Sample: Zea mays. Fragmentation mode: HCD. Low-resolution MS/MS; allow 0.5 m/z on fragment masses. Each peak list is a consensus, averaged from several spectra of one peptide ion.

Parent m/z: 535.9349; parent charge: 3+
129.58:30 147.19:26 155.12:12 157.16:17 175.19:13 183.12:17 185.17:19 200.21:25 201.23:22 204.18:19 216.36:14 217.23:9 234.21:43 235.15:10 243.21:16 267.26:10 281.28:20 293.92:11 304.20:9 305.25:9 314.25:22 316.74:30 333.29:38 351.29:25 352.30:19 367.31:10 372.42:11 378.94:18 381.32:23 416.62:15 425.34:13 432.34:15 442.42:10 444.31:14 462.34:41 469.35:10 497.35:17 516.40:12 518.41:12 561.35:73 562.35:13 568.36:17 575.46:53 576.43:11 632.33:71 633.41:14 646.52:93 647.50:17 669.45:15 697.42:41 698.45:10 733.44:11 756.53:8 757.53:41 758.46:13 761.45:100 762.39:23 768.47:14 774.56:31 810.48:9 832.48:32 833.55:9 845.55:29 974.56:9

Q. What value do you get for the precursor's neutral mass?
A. 1604.783 Da, the result of (m/z minus 1.00728) times 3.

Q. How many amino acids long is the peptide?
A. 14 residues long.

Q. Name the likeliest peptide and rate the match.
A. {"M(ox)RQEAEAQAIEVSK": "99%"}

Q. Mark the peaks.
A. 147.19 y1, 234.21 y2, 281.28 b4^2+, 304.20 b2, 316.74 b5^2+, 333.29 y3, 381.32 b6^2+, 432.34 b3, 444.31 y4-H2O, 462.34 y4, 516.40 b9^2+, 561.35 b4, 562.35 b4 13C, 575.46 y5, 576.43 y5 13C, 632.33 b5, 633.41 b5 13C, 646.52 y6, 647.50 y6 13C, 733.44 a6, 761.45 b6, 762.39 b6 13C, 774.56 y7, 832.48 b7, 833.55 b7 13C, 845.55 y8, 974.56 y9

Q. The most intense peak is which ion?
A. mz=761.45; ion=b6; description=the first 6 residues (MRQEAE), charge 1+

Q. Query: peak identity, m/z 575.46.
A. The peak at m/z 575.46 belongs to y5, i.e. the last 5 residues (IEVSK), charge 1+.

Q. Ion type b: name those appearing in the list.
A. b2, b3, b4, b5, b6, b7 and b9.

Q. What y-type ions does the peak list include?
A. y1, y2, y3, y4, y5, y6, y7, y8 and y9.